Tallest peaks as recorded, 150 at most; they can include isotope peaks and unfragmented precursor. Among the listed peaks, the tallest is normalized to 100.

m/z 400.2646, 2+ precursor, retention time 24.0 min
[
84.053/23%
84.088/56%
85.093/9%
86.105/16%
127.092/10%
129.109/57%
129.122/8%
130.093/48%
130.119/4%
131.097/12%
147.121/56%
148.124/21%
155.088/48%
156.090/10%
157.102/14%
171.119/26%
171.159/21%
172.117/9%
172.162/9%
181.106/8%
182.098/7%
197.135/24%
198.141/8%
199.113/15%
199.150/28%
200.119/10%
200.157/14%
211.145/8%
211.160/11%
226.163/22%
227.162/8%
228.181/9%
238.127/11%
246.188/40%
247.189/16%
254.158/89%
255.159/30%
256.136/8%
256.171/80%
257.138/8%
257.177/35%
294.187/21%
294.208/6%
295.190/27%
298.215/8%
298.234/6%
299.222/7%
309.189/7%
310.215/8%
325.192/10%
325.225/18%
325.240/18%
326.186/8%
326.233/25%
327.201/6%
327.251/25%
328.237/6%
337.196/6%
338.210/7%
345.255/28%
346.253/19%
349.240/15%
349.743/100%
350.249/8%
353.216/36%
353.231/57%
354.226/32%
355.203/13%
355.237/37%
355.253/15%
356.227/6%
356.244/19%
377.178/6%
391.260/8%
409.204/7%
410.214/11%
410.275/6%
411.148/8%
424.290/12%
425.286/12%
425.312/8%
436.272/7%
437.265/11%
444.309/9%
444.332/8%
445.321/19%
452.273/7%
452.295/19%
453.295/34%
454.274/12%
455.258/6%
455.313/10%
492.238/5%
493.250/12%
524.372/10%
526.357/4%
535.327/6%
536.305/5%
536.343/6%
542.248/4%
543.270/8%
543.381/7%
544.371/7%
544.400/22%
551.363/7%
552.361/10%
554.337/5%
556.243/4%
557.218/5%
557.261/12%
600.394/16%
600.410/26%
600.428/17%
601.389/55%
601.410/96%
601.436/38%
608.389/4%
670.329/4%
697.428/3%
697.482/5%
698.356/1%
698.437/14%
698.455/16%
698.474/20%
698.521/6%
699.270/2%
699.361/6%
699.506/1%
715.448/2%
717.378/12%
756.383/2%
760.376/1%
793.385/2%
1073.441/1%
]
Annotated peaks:
| m/z | ion |
|---|---|
| 130.093 | y1-17 |
| 131.097 | y1-17 M+1 |
| 147.121 | y1 |
| 171.119 | a2 |
| 181.106 | b2-18 |
| 199.113 | b2 |
| 238.127 | b3-18 |
| 246.188 | y2 |
| 247.189 | y2 M+1 |
| 256.136 | b3 |
| 328.237 | y3-17 |
| 337.196 | b4-18 |
| 345.255 | y3 |
| 349.240 | y7(2+) |
| 349.743 | y7(2+) M+1 |
| 350.249 | y7(2+) M+2 |
| 355.203 | b4 |
| 391.260 | parent-17(2+) |
| 436.272 | b5-18 |
| 444.309 | y4 |
| 454.274 | b5 |
| 526.357 | y5-17 |
| 535.327 | b6-18 |
| 543.381 | y5 |
| 600.410 | y6 |
| 601.410 | y6 M+1 |
| 697.482 | y7 |
Best candidate: TPGVVVVK with an M+1 precursor (90%)
Elemental formula: C37H67N9O10; Monoisotopic mass: 797.5011 Da; Share of listed intensity explained: 26%; Backbone bonds with an ion: 7 of 7; Measured neutral mass: 798.515 Da (M+1 peak); Residues whose order the peaks leave open: none

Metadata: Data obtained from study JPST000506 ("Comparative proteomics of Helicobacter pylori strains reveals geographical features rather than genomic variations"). Conditions of this sample: organism: Helicobacter pylori. Digestion was done with trypsin.